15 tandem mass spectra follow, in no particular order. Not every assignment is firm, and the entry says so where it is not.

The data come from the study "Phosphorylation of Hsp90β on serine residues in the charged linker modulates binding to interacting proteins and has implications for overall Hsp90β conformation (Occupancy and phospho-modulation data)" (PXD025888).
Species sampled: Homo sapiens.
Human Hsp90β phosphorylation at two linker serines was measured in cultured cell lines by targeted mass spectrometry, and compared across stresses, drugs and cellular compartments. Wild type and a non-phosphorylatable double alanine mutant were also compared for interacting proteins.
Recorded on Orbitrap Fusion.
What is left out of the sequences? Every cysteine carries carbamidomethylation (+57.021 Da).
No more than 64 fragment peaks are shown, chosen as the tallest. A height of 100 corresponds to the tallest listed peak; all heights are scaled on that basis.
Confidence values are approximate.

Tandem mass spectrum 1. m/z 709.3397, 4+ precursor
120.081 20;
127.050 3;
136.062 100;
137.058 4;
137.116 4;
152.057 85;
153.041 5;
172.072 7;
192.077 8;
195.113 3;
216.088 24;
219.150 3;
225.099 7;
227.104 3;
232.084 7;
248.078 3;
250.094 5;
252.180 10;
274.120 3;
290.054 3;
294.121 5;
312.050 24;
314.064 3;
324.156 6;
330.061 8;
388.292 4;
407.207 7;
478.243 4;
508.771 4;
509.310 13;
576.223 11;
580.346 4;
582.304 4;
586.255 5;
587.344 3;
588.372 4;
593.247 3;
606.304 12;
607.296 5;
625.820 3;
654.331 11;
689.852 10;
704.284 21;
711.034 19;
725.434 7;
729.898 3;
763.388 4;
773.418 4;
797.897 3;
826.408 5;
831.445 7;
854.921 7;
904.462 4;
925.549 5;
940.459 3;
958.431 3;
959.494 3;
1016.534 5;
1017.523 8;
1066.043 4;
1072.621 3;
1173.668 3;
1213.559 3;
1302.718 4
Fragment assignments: 252.180: y2 +PK(+8); 388.292: y3 +K(+8); 588.372: y5 +AE; 725.434: y6 +H; 925.549: y8 +SI; 1072.621: y9 +F; 1173.668: y10 +T; 587.344: y10^2+; 1302.718: y11 +E; 729.898: y13^2+ +GV; 773.418: y14^2+ +S; 904.462: y16^2+ +FD; 1017.523: y18^2+ +PE; 1066.043: y19^2+ +P; 711.034: y19^3+; 225.099: b2 +SH; 576.223: b5 +S(ph)LA; 704.284: b6 +Q; 137.116: y1-18; 294.121: b3-98; 407.207: b4-98; 478.243: b5-98; 606.304: b6-98; 324.156: PPE internal; 586.255: PPEFD internal; 120.081: imm. F
Ranked matches:
- SHS(ph)LAQPPEFDSGVETFSIHAEK(+8)PK(+8) (85%)
- S(ph)HSLAQPPEFDSGVETFSIHAEK(+8)PK(+8) (10%)
The peaks do not settle the modification site.
Mods: phosphorylation on S3, a heavy SILAC label on K23 and a heavy SILAC label on K25
Chemical formula: C110[13C]12H185N28[15N]4O43P
Bond coverage: 15 of 24
Protein's organism: Homo sapiens

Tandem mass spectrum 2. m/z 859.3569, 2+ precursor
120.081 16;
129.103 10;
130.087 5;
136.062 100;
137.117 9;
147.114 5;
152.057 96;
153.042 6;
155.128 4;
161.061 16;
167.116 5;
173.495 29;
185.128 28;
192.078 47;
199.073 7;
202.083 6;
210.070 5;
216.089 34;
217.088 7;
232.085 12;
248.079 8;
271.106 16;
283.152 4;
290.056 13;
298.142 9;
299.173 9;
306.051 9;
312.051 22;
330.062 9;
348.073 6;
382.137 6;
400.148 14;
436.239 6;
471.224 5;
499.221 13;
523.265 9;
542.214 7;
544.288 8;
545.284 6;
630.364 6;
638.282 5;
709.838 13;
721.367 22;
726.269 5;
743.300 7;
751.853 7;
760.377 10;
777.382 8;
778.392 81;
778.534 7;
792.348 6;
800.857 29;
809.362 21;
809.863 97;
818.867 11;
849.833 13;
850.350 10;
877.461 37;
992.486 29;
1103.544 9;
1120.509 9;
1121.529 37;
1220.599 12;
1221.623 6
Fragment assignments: 185.128: y1 +R(+10); 299.173: y2 +N; 436.239: y3 +H; 523.265: y4 +S; 721.367: y6 +PT; 778.392: y7 +G; 877.461: y8 +V; 992.486: y9 +D; 1121.529: y10 +E; 1220.599: y11 +V; 202.083: b2 +SN; 167.116: y1-18; 760.377: y7-18; 709.838: y13-98^2+; 271.106: b3-98; 400.148: b4-98; 499.221: b5-98; 743.300: b7-98; 850.350: p-18^2+; 1221.623: y11 iso1
Ranked matches:
- SNS(ph)EVEDVGPTSHNR(+10) (95%)
Mods: phosphorylation on S3 and a heavy SILAC label on R15
Chemical formula: C58[13C]6H103N18[15N]4O31P
Bond coverage: 11 of 14
Protein's organism: Homo sapiens

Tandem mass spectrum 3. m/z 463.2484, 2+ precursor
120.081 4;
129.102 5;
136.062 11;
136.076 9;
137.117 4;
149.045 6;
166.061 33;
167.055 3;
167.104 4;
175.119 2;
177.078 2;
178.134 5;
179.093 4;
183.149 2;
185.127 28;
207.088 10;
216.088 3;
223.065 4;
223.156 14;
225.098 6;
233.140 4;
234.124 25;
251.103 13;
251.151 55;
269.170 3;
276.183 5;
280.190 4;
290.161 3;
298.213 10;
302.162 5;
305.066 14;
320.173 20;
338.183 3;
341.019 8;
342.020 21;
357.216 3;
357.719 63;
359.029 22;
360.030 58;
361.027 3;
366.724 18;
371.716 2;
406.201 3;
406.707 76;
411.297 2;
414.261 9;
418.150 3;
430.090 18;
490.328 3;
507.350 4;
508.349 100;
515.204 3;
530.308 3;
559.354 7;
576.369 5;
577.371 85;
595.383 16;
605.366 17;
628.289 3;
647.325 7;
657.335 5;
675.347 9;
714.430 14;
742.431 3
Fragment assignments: 185.127: y1 +R(+10); 298.213: y2 +I; 411.297: y3 +I; 508.349: y4 +P; 675.347: y5 +S(ph); 406.707: y6^2+ +H; 251.151: b2 +IH; 418.150: b3 +S(ph); 515.204: b4 +P; 628.289: b5 +I; 577.371: y5-98; 657.335: y5-18; 714.430: y6-98; 357.719: y6-98^2+; 233.140: b2-18; 320.173: b3-98; 530.308: b5-98; 223.156: a2; 414.261: p-98^2+; 305.066: HS(ph) internal
Ranked matches:
- IHS(ph)PIIR(+10) (99%)
Mods: phosphorylation on S3 and a heavy SILAC label on R7
Chemical formula: C32[13C]6H67N8[15N]4O12P
Bond coverage: 6 of 6
Protein's organism: Homo sapiens

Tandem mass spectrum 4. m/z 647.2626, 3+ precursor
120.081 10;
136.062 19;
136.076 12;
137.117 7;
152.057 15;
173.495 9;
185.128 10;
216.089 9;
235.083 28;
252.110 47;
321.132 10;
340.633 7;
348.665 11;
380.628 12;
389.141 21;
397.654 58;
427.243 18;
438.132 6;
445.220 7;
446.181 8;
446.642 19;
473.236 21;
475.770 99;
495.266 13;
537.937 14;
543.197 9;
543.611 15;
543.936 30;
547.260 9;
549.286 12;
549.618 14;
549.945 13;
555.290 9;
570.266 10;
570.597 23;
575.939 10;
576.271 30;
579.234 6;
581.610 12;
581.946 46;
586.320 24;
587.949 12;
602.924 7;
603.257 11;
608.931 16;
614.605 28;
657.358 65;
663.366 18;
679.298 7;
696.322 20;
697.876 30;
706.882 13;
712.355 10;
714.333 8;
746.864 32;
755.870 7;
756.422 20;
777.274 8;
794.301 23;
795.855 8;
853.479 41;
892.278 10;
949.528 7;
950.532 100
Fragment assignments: 185.128: y1 +R(+10); 473.236: y4 +NSS; 586.320: y5 +L; 657.358: y6 +A; 756.422: y7 +V; 853.479: y8 +P; 427.243: y8^2+; 950.532: y9 +P; 475.770: y9^2+; 252.110: b2 +NH; 712.355: y13-98^2+; 795.855: y14-98^2+; 235.083: b2-17; 321.132: b3-98; 892.278: b7-98; 446.642: b7-98^2+; 614.605: p-98^3+
Ranked matches:
- NHS(ph)GS(ph)R(+10)T(ph)PPVALNSSR(+10) (99%)
Mods: phosphorylation on S3, phosphorylation on S5, a heavy SILAC label on R6, phosphorylation on T7 and a heavy SILAC label on R16
Chemical formula: C56[13C]12H117N18[15N]8O33P3
Bond coverage: 8 of 15
Protein's organism: Homo sapiens

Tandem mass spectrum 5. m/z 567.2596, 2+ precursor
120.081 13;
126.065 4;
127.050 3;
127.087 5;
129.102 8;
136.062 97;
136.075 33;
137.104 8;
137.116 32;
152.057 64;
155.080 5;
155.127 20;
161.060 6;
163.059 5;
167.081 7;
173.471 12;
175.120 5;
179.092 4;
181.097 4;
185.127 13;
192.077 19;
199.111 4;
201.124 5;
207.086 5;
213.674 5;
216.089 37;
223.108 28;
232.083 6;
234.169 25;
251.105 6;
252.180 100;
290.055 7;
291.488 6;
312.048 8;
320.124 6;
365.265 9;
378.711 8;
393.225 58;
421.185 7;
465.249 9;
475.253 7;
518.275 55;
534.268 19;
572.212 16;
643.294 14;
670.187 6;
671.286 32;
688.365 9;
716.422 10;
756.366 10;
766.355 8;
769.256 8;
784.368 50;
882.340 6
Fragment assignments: 155.127: y1 +K(+8); 252.180: y2 +P; 365.265: y3 +L; 716.422: y6 +HDV; 251.105: b2 +SY; 670.187: b5 +S(ph)HD; 769.256: b6 +V; 882.340: b7 +L; 137.116: y1-18; 234.169: y2-18; 393.225: y7-98^2+; 320.124: b3-98; 572.212: b5-98; 671.286: b6-98; 784.368: b7-98; 223.108: a2; 518.275: p-98^2+; 465.249: HDVL internal; 136.075: imm. Y
Ranked matches:
- SYS(ph)HDVLPK(+8) (95%)
Mods: phosphorylation on S3 and a heavy SILAC label on K9
Chemical formula: C41[13C]6H73N10[15N]2O18P
Bond coverage: 6 of 8
Protein's organism: Homo sapiens

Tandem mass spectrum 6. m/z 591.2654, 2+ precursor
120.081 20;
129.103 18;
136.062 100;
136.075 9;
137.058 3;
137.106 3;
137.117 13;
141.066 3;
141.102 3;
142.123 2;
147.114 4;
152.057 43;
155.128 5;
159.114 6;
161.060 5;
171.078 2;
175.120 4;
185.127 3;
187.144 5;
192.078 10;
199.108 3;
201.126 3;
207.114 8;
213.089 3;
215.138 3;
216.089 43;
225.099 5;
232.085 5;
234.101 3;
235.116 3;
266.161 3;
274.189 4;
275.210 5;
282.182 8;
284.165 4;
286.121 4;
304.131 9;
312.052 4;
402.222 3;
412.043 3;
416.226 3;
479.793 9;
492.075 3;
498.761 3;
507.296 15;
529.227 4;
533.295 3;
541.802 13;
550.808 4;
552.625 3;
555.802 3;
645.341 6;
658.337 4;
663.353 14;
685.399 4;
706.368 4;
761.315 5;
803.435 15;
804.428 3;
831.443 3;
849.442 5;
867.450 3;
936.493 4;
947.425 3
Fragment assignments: 185.127: y1 +R(+10); 282.182: y2 +P; 507.296: y4 +PQ; 761.315: y6 +SS(ph); 947.425: y8 +SV; 663.353: y6-98; 849.442: y8-98; 936.493: y9-98; 304.131: b3-18; 207.114: a2; 120.081: imm. F
Ranked matches:
- FSSVSS(ph)PQPR(+10) (60%)
- FSSVS(ph)SPQPR(+10) (40%)
The peaks do not settle the modification site.
Protein's organism: Homo sapiens

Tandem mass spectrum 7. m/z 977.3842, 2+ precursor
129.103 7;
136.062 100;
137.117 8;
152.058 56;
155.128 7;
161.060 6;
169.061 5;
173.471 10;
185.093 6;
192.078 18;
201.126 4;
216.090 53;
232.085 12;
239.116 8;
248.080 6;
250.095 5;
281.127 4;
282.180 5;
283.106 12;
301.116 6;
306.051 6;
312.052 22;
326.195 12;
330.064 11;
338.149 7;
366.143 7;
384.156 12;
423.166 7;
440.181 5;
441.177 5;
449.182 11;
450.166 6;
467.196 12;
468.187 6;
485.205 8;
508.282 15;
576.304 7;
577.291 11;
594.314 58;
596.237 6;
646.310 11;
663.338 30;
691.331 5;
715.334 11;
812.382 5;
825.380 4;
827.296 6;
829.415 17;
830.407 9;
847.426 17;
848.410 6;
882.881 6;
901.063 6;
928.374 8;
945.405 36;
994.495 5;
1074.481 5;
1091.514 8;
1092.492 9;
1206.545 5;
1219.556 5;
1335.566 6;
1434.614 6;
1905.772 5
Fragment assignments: none made
Ranked matches: none found

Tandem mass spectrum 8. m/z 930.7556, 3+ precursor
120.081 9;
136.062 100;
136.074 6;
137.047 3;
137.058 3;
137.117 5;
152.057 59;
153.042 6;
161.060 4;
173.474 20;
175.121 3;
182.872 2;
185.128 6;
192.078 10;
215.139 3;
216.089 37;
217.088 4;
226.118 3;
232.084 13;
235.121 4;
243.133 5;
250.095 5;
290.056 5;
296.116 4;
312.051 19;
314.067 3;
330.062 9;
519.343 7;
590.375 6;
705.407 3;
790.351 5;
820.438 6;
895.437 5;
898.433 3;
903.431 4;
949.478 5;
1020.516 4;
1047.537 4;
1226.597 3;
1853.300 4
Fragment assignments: none made
Ranked matches: unassigned

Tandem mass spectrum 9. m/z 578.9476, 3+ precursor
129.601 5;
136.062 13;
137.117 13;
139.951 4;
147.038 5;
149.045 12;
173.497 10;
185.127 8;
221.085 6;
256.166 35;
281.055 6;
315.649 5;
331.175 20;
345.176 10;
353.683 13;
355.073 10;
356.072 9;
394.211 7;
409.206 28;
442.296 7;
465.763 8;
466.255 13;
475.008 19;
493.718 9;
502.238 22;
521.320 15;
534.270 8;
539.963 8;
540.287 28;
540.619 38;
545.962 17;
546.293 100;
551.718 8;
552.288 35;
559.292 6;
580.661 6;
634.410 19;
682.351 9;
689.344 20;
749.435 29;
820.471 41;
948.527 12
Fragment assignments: 185.127: y1 +R(+10); 256.166: y2 +A; 521.320: y4 +K(+8)E; 634.410: y5 +I; 749.435: y6 +D; 820.471: y7 +A; 948.527: y8 +Q; 493.718: b9^2+; 465.763: y8-18^2+; 466.255: y8-17^2+; 394.211: b4-98; 552.288: b6-98; 689.344: b7-98; 345.176: b7-98^2+; 409.206: b8-98^2+; 502.238: b10-98^2+; 546.293: p-98^3+
Ranked matches:
- R(+10)SAS(ph)ASHQADIK(+8)EAR(+10) (40%)
- R(+10)SASAS(ph)HQADIK(+8)EAR(+10) (30%)
- R(+10)S(ph)ASASHQADIK(+8)EAR(+10) (30%)
The peaks do not settle the modification site.
Protein's organism: Homo sapiens

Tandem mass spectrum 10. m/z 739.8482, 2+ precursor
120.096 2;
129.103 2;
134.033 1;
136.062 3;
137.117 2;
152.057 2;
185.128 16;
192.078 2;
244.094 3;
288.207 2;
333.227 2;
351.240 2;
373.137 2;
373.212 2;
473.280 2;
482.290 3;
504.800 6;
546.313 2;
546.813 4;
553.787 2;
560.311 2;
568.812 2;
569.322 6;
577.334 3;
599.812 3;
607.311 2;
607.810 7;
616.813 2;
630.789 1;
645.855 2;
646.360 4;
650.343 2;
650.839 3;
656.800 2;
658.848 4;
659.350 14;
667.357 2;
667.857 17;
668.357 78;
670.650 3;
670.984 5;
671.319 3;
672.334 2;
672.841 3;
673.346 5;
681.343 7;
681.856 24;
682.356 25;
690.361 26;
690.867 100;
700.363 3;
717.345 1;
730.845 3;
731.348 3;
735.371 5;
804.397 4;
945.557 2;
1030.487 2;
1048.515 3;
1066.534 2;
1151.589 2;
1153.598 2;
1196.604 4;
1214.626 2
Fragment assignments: 185.128: y1 +R(+10); 351.240: y2 +R(+10); 577.334: y4 +PE; 553.787: y8^2+; 244.094: b2 +NE; 373.137: b3 +E; 735.371: b6 +PVR(+10); 333.227: y2-18; 560.311: y4-17; 646.360: y5-98; 504.800: y8-98^2+; 569.322: y9-98^2+; 804.397: b7-98; 1030.487: b9-98; 1196.604: b10-98; 690.867: p-98^2+; 730.845: p-18^2+; 731.348: p-18^2+ iso1
Ranked matches:
- NEEPVR(+10)S(ph)PER(+10)R(+10) (99%)
Mods: a heavy SILAC label on R6, phosphorylation on S7, a heavy SILAC label on R10 and a heavy SILAC label on R11
Chemical formula: C37[13C]18H94N9[15N]12O23P
Bond coverage: 6 of 10
Protein's organism: Homo sapiens

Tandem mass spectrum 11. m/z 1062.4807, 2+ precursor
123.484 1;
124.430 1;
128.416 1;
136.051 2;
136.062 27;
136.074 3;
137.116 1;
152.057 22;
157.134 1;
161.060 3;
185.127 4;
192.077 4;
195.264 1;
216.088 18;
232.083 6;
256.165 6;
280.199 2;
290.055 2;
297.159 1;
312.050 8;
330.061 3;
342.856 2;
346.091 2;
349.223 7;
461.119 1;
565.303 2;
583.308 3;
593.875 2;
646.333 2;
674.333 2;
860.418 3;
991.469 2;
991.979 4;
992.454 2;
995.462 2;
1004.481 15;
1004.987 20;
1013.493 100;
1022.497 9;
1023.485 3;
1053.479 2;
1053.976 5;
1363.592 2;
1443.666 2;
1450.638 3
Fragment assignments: none made
Ranked matches: not identified

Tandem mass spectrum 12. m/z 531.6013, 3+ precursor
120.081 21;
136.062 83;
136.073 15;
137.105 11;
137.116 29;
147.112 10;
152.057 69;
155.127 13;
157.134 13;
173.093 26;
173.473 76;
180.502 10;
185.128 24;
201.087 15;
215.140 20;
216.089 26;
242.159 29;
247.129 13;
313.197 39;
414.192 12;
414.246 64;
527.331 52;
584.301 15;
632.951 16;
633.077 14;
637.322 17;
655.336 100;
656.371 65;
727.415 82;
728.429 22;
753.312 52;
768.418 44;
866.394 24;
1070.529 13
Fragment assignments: 155.127: y1 +K(+8); 242.159: y2 +S; 313.197: y3 +A; 414.246: y4 +T; 527.331: y5 +I; 656.371: y6 +E; 727.415: y7 +A; 753.312: b7; 866.394: b8 +L; 137.116: y1-18; 584.301: b6-98; 655.336: b7-98; 768.418: b8-98; 157.134: AL-28 internal; 173.093: TA internal; 185.128: AL internal; 201.087: AE internal; 215.140: IT internal; 136.073: imm. Y; 728.429: y7 iso1
Ranked matches:
- K(+8)TGS(ph)YGALAEITASK(+8) (70%)
- K(+8)T(ph)GSYGALAEITASK(+8) (30%)
The peaks do not settle the modification site.
Protein's organism: Homo sapiens

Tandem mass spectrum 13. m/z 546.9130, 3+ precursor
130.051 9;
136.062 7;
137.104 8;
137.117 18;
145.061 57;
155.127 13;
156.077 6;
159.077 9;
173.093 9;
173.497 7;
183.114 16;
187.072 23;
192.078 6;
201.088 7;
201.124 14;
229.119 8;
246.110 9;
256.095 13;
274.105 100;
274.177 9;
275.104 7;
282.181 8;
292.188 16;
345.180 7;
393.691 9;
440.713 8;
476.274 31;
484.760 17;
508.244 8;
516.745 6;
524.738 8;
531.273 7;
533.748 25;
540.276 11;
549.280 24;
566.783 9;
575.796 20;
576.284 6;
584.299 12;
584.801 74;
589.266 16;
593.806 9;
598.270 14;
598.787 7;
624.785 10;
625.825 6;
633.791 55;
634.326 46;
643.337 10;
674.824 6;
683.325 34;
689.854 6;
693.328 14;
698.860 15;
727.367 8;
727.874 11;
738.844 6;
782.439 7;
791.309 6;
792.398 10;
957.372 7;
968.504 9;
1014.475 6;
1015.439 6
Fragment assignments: 155.127: y1 +K(+8); 292.188: y2 +H; 476.274: y4 +PS; 440.713: y7^2+ +AR(+10)S(ph); 533.748: y9^2+ +GE; 598.270: y10^2+ +E; 633.791: y11^2+ +A; 683.325: y12^2+ +V; 145.061: b2 +SG; 274.105: b3 +E; 137.117: y1-18; 274.177: y2-18; 782.439: y7-98; 968.504: y9-98; 484.760: y9-98^2+; 524.738: y9-18^2+; 549.280: y10-98^2+; 589.266: y10-18^2+; 584.801: y11-98^2+; 624.785: y11-18^2+; 634.326: y12-98^2+; 698.860: y13-98^2+; 738.844: y13-18^2+; 727.367: y14-98^2+; 256.095: b3-18; 246.110: a3; 159.077: GE-28 internal; 173.093: AE-28 internal; 187.072: GE internal; 201.088: AE internal; 201.124: EV-28 internal; 229.119: EV internal; 275.104: b3 iso1; 727.874: y14-98^2+ iso1
Ranked matches:
- SGEVAEGEAR(+10)S(ph)PSHK(+8) (95%)
Mods: a heavy SILAC label on R10, phosphorylation on S11 and a heavy SILAC label on K15
Chemical formula: C50[13C]12H102N15[15N]6O28P
Bond coverage: 9 of 14
Protein's organism: Homo sapiens

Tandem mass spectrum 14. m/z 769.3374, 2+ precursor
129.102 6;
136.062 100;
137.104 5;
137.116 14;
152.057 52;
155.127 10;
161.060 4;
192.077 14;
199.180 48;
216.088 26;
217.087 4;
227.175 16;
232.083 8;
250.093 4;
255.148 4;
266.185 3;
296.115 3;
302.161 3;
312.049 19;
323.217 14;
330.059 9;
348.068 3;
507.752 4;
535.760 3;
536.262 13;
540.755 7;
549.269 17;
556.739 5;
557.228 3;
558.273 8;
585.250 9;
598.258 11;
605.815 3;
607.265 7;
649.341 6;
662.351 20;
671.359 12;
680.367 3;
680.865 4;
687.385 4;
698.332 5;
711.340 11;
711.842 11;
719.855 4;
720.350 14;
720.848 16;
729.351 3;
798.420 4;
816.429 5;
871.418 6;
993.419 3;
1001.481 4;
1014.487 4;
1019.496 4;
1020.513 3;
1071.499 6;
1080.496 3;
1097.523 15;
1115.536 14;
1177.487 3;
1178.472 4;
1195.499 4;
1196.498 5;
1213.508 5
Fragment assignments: none made
Ranked matches: no peptide assigned

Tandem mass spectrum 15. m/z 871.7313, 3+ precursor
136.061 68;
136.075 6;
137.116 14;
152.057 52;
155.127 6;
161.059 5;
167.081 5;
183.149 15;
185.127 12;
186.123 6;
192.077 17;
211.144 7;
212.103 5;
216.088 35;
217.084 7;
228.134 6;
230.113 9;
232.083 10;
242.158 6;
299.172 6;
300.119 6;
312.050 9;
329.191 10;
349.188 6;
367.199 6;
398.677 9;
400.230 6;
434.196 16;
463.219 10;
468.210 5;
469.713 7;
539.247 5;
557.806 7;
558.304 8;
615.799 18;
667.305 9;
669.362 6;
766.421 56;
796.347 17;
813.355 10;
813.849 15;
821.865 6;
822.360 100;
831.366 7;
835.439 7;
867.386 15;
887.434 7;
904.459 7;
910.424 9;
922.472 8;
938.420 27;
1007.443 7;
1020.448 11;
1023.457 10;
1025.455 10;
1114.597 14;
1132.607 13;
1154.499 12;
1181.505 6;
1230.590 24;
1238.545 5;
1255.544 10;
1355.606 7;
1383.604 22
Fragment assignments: 155.127: y1 +K(+8); 242.158: y2 +S; 329.191: y3 +S; 400.230: y4 +A; 669.362: y7 +PTA; 766.421: y8 +P; 1020.448: y10 +SS(ph); 1230.590: y12 +PL; 615.799: y12^2+; 468.210: b4; 539.247: b5 +A; 667.305: b6 +Q; 796.347: b7 +E; 398.677: b7^2+; 867.386: b8 +A; 434.196: b8^2+; 938.420: b9 +A; 469.713: b9^2+; 1025.455: b10 +S; 1154.499: b11 +E; 1255.544: b12 +T; 1383.604: b13 +Q; 137.116: y1-18; 835.439: y9-98; 922.472: y10-98; 1132.607: y12-98; 1007.443: b10-18; 910.424: a9; 1355.606: a13; 212.103: AAS-18 internal; 230.113: AAS internal; 367.199: PPTA internal
Ranked matches:
- R(+10)DGEAQEAASETQPLSS(ph)PPTAASSK(+8) (85%)
- R(+10)DGEAQEAASETQPLS(ph)SPPTAASSK(+8) (15%)
The peaks do not settle the modification site.
Mods: a heavy SILAC label on R1, phosphorylation on S17 and a heavy SILAC label on K25
Chemical formula: C90[13C]12H168N25[15N]6O46P
Bond coverage: 17 of 24
Protein's organism: Homo sapiens